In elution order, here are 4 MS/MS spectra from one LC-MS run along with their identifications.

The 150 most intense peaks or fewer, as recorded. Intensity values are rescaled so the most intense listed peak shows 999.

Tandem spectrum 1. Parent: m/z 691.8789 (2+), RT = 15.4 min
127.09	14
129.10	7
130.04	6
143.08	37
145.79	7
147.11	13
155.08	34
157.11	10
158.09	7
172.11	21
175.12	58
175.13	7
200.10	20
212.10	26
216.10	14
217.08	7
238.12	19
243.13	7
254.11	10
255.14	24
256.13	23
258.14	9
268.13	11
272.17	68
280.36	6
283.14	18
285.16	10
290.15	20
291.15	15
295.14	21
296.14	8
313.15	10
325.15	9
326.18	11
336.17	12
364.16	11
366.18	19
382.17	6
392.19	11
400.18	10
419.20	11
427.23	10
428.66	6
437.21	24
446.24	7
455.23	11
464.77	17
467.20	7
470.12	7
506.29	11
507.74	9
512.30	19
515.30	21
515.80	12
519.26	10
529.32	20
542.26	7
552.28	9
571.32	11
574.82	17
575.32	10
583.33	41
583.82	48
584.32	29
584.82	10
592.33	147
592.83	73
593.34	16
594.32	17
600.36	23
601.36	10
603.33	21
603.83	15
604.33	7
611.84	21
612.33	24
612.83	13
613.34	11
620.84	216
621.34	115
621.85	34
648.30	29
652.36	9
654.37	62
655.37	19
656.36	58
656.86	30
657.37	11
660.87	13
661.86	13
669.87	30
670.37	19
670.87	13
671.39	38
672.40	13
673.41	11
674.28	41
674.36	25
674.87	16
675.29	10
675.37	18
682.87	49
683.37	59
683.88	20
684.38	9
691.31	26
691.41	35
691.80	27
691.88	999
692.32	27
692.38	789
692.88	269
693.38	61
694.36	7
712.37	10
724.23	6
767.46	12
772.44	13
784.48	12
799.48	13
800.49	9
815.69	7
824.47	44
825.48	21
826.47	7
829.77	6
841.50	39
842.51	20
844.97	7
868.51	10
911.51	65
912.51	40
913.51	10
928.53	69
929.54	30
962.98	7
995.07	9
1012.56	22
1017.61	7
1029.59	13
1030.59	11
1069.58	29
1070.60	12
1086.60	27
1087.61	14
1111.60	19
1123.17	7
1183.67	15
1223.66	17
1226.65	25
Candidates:
  AAGPGTSGLAATRPR, very strong
Chemical formula: C57H99N21O19; Calculated mass: 1381.7426 Da; Protein: Tumor necrosis factor alpha-induced protein 2 (TNFAIP2, Q03169); Taxon: Homo sapiens; Measured neutral mass: 1381.743 Da
Fragment annotation: 691.88 = precursor++, 692.38 = precursor++ isotope, 692.88 = precursor++ 2nd isotope, 620.84 = y13++, 592.33 = y12++, 621.34 = y13++ isotope, 592.83 = y12++ isotope, 928.53 = y9, 272.17 = y2, 911.51 = y9-NH3, 654.37 = y6-NH3, 693.38 = precursor++ 3rd isotope, 683.37 = precursor-NH3++, 656.36 = y14++, 175.12 = y1, 682.87 = precursor-H2O++, 583.82 = y12-NH3++, 824.47 = y8-NH3, 583.33 = y5-NH3, 912.51 = y9-NH3 isotope, 841.50 = y8, 671.39 = y6, 143.08 = b2, 155.08 = int GP, 621.85 = y13++ 2nd isotope, 929.54 = y9 isotope, 656.86 = y14++ isotope, 1069.58 = y11-NH3, 584.32 = y12-NH3++ isotope, 1086.60 = y11, 212.10 = int GPG, 255.14 = y2-NH3, 437.21 = b6-H2O, 612.33 = y13-NH3++, 256.13 = int PGT, 600.36 = y5, 1012.56 = y10-NH3, 825.48 = y8-NH3 isotope, 515.30 = y10++, 172.11 = a3, 611.84 = y13-H2O++, 842.51 = y8 isotope, 683.88 = precursor-NH3++ isotope, 200.10 = b3, 529.32 = y4, 238.12 = int PGT-H2O, 512.30 = y4-NH3, 655.37 = y6-NH3 isotope, 1111.60 = b13, 283.14 = int AGPG, 464.77 = y9++, 1223.66 = y13-NH3, 593.34 = y12++ 2nd isotope, 1183.67 = y12, 127.09 = int GP-CO, 1087.61 = y11 isotope, 1029.59 = y10, 672.40 = y6 isotope, 612.83 = y13-NH3++ isotope, 784.48 = y7, 336.17 = b5-H2O, 515.80 = y10++ isotope, 767.46 = y7-NH3, 673.41 = y6 2nd isotope, 455.23 = b6, 613.34 = y13-NH3++ 2nd isotope, 657.37 = y14++ 2nd isotope, 506.29 = y10-H2O++, 1030.59 = y10 isotope, 400.18 = int PGTSG, 313.15 = int GPGT, 712.37 = b9, 157.11 = y1-H2O, 601.36 = y5 isotope, 427.23 = a6, 913.51 = y9-NH3 2nd isotope, 584.82 = y12-NH3++ 2nd isotope, 684.38 = precursor-NH3++ 2nd isotope, 258.14 = int SGL, 694.36 = b9-H2O, 158.09 = y1-NH3, 542.26 = b7

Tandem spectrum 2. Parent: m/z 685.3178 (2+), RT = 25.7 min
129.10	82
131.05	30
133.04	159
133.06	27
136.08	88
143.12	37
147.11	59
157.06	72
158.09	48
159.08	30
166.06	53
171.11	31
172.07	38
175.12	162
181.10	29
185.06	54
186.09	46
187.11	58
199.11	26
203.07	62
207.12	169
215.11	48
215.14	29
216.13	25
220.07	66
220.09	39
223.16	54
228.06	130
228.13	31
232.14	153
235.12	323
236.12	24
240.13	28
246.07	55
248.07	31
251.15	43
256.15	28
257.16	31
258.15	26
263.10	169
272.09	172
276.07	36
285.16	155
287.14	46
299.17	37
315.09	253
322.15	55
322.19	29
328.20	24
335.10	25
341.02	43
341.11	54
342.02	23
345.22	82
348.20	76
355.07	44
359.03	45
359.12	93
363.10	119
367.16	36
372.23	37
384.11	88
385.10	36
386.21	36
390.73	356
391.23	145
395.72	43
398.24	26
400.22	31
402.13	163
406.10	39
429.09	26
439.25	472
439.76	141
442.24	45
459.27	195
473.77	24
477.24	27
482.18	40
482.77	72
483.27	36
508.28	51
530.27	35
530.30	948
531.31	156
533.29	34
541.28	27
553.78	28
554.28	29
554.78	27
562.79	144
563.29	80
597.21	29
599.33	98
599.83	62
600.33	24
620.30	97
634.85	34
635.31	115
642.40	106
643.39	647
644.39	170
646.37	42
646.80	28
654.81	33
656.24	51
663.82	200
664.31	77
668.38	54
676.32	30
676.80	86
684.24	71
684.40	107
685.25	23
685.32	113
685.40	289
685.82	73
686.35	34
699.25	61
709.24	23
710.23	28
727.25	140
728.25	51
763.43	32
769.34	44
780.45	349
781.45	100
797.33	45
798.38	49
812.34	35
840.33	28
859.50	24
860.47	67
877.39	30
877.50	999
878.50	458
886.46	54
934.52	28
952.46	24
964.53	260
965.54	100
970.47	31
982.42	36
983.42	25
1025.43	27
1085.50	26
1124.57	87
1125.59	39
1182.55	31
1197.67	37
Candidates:
  (carb)-SDC(cam)SPHIANIGR, very strong
Chemical formula: C54H88N20O20S; Calculated mass: 1368.6204 Da; Protein: F-actin-capping protein subunit beta (CAPZB, P47756); Taxon: Homo sapiens; Measured neutral mass: 1368.621 Da
Fragment annotation: 877.50 = y8, 530.30 = y5, 643.39 = y6, 439.25 = y8++, 878.50 = y8 isotope, 390.73 = y7++, 780.45 = y7, 235.12 = int PH, 964.53 = y9, 459.27 = y4, 644.39 = y6 isotope, 207.12 = int PH-CO, 175.12 = y1, 133.04 = imm(C(cam)), 531.31 = y5 isotope, 285.16 = int NIG, 232.14 = y2, 391.23 = y7++ isotope, 562.79 = y10++, 439.76 = y8++ isotope, 727.25 = b6, 228.06 = b2-H2O, 363.10 = int DC(cam)S, 685.32 = precursor++, 781.45 = y7 isotope, 965.54 = y9 isotope, 620.30 = y11++, 1124.57 = y10, 676.80 = precursor-NH3++, 345.22 = y3, 563.29 = y10++ isotope, 348.20 = int PHI, 685.82 = precursor++ isotope, 482.77 = y9++, 860.47 = y8-NH3, 220.07 = int C(cam)S-CO, 699.25 = a6, 322.15 = int SPH, 246.07 = b2, 223.16 = int HI-CO, 728.25 = b6 isotope, 158.09 = y1-NH3, 215.11 = y2-NH3, 186.09 = int AN, 442.24 = y4-NH3, 251.15 = int HI, 646.37 = int PHIANI, 482.18 = int C(cam)SPH, 406.10 = b3, 143.12 = int IG-CO, 299.17 = int IAN, 276.07 = int DC(cam), 483.27 = y9++ isotope, 533.29 = int PHIAN, 763.43 = y7-NH3, 171.11 = int IG, 248.07 = int C(cam)S, 228.13 = int NI, 131.05 = b1, 676.32 = precursor-H2O++, 322.19 = int HIA, 554.28 = y10-NH3++, 840.33 = b7, 553.78 = y10-H2O++, 554.78 = y10-NH3++ isotope, 473.77 = y9-H2O++, 236.12 = int PH isotope, 328.20 = y3-NH3, 709.24 = b6-H2O

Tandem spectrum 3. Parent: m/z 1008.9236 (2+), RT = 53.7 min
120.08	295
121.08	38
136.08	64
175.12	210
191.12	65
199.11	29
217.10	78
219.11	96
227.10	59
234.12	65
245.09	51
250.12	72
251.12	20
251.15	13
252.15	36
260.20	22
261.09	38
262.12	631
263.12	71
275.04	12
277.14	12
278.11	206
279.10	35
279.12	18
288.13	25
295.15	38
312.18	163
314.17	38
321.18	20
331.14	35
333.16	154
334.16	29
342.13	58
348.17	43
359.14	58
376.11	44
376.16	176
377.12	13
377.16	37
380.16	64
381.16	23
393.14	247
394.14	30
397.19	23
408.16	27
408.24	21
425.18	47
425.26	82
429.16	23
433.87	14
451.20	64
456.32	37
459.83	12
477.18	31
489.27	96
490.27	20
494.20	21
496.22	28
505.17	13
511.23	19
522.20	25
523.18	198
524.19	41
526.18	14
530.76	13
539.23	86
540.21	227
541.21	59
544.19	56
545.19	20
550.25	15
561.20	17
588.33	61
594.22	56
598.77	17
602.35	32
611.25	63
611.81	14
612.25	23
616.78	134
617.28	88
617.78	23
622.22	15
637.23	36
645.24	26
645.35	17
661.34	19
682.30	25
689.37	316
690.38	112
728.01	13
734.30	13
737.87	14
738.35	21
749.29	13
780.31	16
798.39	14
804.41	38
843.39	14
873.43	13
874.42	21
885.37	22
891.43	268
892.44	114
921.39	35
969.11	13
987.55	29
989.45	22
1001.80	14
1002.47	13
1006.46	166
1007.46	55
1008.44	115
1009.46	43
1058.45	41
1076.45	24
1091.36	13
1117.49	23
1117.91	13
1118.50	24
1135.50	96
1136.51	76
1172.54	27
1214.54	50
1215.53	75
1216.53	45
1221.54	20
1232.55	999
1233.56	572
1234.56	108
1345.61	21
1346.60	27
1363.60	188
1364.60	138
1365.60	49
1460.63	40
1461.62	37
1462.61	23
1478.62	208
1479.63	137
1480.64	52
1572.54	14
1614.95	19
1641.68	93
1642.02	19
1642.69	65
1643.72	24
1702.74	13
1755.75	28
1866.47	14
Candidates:
  (carb)-AFNYDMPEDSDTYLHR, very strong
Chemical formula: C87H121N23O31S; Calculated mass: 2015.8320 Da; Protein: Spliceosome RNA helicase DDX39B (DDX39B, Q13838); Taxon: Homo sapiens; Measured neutral mass: 2015.833 Da
Fragment annotation: 1232.55 = y10, 262.12 = b2, 1233.56 = y10 isotope, 689.37 = y5, 120.08 = imm(F), 891.43 = y7, 393.14 = int NYD, 540.21 = int FNYD, 175.12 = y1, 1478.62 = y12, 278.11 = int NY, 1363.60 = y11, 376.16 = b3, 1006.46 = y8, 312.18 = y2, 1364.60 = y11 isotope, 1479.63 = y12 isotope, 616.78 = y10++, 892.44 = y7 isotope, 690.38 = y5 isotope, 1234.56 = y10 2nd isotope, 1135.50 = y9, 1641.68 = y13, 617.28 = y10++ isotope, 539.23 = b4, 425.26 = y3, 1136.51 = y9 isotope, 1215.53 = y10-NH3, 250.12 = int NY-CO, 263.12 = b2 isotope, 1642.69 = y13 isotope, 234.12 = a2, 136.08 = imm(Y), 588.33 = y4, 227.10 = int PE, 541.21 = int FNYD isotope, 359.14 = b3-NH3, 342.13 = int PED, 544.19 = int PEDSD, 1007.46 = y8 isotope, 1480.64 = y12 2nd isotope, 1214.54 = y10-H2O, 1365.60 = y11 2nd isotope, 425.18 = int FNY, 1216.53 = y10-NH3 isotope, 348.17 = a3, 121.08 = imm(F) isotope, 295.15 = y2-NH3, 804.41 = y6, 377.16 = b3 isotope, 637.23 = b5-NH3, 279.10 = int YD, 394.14 = int NYD isotope, 199.11 = int PE-CO, 645.24 = int PEDSDT, 522.20 = b4-NH3, 682.30 = y11++, 1118.50 = y9-H2O isotope, 1117.49 = y9-H2O, 429.16 = int PEDS, 617.78 = y10++ 2nd isotope, 408.24 = y3-NH3, 251.12 = int NY-CO isotope, 545.19 = int PEDSD isotope, 511.23 = a4, 279.12 = int NY isotope, 873.43 = y7-H2O, 251.15 = int LH

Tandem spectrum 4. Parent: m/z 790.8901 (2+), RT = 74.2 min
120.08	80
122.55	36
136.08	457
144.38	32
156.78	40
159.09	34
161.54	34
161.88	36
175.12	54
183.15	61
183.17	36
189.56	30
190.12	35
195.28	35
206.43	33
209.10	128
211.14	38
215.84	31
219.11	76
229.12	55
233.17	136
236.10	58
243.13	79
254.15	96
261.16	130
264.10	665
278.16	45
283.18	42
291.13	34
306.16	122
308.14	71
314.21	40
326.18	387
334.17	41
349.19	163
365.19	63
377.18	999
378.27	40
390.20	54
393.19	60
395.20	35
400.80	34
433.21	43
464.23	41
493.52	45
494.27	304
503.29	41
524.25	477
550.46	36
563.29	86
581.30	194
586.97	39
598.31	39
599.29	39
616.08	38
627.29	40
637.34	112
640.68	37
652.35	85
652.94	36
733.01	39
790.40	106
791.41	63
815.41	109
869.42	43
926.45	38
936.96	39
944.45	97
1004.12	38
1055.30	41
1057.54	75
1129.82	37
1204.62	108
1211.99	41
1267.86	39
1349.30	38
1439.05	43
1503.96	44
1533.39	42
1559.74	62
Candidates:
  (carb)-GYIFLEYASPAHAV, very strong
Chemical formula: C75H105N17O21; Calculated mass: 1579.7671 Da; Protein: Eukaryotic translation initiation factor 3 subunit B (EIF3B, P55884); Taxon: Homo sapiens; Measured neutral mass: 1579.766 Da
Fragment annotation: 377.18 = b3, 264.10 = b2, 524.25 = b4, 136.08 = imm(Y), 326.18 = y3, 494.27 = y5, 581.30 = y6, 349.19 = a3, 233.17 = int IF-CO, 261.16 = int IF, 209.10 = int AH, 306.16 = int PAH, 637.34 = b5, 815.41 = y8, 1204.62 = y11, 944.45 = y9, 563.29 = y6-H2O, 652.35 = y7, 120.08 = imm(F), 243.13 = int LE, 1057.54 = y10, 393.19 = int SPAH, 236.10 = a2, 390.20 = int FLE, 503.29 = int IFLE, 926.45 = y9-H2O

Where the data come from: Source organism: Homo sapiens. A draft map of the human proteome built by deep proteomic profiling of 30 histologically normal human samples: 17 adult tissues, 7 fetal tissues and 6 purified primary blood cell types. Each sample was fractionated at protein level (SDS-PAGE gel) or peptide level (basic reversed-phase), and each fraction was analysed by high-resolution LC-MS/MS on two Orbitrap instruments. Spectra were acquired by HCD fragmentation.